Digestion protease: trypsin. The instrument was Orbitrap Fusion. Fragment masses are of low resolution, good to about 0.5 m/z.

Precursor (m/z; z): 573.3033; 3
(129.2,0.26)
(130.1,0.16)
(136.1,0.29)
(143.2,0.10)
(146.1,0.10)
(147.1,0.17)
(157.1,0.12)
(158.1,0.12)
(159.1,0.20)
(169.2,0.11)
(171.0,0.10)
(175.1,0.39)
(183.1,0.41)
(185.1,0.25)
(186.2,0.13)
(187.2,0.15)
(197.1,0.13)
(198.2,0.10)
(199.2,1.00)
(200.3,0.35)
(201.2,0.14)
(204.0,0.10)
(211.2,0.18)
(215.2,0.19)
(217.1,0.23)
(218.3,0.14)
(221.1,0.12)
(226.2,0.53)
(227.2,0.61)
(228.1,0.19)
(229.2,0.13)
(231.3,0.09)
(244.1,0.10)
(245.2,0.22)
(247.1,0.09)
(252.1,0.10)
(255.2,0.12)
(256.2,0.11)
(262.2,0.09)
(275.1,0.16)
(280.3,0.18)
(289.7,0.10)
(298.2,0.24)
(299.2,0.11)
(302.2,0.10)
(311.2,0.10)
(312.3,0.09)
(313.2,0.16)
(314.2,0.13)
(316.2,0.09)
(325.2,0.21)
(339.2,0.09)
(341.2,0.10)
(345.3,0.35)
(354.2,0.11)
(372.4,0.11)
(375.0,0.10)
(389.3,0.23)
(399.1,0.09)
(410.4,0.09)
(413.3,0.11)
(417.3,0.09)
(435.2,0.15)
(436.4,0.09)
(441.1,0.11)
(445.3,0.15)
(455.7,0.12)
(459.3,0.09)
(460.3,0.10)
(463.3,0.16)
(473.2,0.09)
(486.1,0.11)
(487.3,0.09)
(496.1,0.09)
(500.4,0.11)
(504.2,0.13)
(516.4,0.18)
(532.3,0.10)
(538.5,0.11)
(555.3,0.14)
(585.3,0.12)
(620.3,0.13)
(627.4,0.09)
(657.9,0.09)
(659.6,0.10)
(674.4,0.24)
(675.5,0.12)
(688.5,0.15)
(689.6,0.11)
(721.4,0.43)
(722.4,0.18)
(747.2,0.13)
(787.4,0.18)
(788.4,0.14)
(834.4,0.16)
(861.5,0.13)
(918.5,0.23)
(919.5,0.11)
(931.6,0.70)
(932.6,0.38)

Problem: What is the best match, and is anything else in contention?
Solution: ITTFPQVPITC[Carbamidomethyl]DAVR
Confidence: 0.99

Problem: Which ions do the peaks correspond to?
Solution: 175.1 [y_1] | 187.2 [a_2] | 215.2 [b_2] | 298.2 [b_3-H2O] | 316.2 [b_3] | 345.3 [y_3] | 445.3 [b_4-H2O] | 460.3 [y_4] | 463.3 [b_4] | 620.3 [y_5] | 688.5 [b_6] | 721.4 [y_6] | 722.4 [y_6 isotope] | 787.4 [b_7] | 834.4 [y_7] | 931.6 [y_8] | 932.6 [y_8 isotope]

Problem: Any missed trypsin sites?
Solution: No missed sites.

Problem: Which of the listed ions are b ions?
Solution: b2, b3, b4, b6 and b7.

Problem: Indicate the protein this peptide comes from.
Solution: Transcription elongation factor A protein 2 (Tcea2, Q63799), residues 125 to 139.

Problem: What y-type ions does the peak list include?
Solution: y1, y3, y4, y5, y6, y7 and y8.